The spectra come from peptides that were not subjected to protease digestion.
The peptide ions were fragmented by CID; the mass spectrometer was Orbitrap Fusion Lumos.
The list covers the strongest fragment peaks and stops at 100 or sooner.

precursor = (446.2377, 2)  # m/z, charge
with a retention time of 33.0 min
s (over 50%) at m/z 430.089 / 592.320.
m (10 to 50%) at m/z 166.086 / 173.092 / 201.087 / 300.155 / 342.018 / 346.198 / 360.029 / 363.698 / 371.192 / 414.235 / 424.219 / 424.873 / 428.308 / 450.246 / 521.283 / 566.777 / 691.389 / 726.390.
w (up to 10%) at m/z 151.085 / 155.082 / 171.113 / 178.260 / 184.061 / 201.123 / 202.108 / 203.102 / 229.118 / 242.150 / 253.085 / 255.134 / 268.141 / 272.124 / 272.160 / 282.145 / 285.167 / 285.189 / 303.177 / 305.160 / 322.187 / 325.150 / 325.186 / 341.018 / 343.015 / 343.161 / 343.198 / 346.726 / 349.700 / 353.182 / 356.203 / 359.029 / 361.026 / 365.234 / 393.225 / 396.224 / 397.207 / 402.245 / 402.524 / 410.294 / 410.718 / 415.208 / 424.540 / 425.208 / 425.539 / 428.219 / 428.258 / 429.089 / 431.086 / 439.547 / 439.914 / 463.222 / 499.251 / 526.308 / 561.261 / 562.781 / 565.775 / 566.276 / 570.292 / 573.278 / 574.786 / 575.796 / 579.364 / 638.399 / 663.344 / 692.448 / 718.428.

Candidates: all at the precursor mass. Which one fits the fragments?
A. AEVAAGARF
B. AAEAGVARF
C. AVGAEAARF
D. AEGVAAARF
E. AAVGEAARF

A. Matching b and y ions: 16 for A, 10 for B, 10 for C, 12 for D and 10 for E.

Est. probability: 0.99
Ion assignments: 166.09 (y_1), 171.11 (VA internal), 173.09 (a_2), 201.09 (b_2), 201.12 (EV-28 internal), 229.12 (EV internal), 242.15 (VAA internal), 272.16 (a_3), 282.15 (b_3-18), 285.17 (GAR internal), 300.16 (b_3), 305.16 (y_2-17), 322.19 (y_2), 343.20 (a_4), 346.20 (y_7^2), 353.18 (b_4-18), 356.20 (AGAR internal), 363.70 (b_8^2), 371.19 (b_4), 393.23 (y_3), 410.72 (y_8^2), 424.22 (b_5-18), 450.25 (y_4), 499.25 (b_6), 521.28 (y_5), 570.29 (b_7), 592.32 (y_6), 691.39 (y_7), 726.39 (b_8)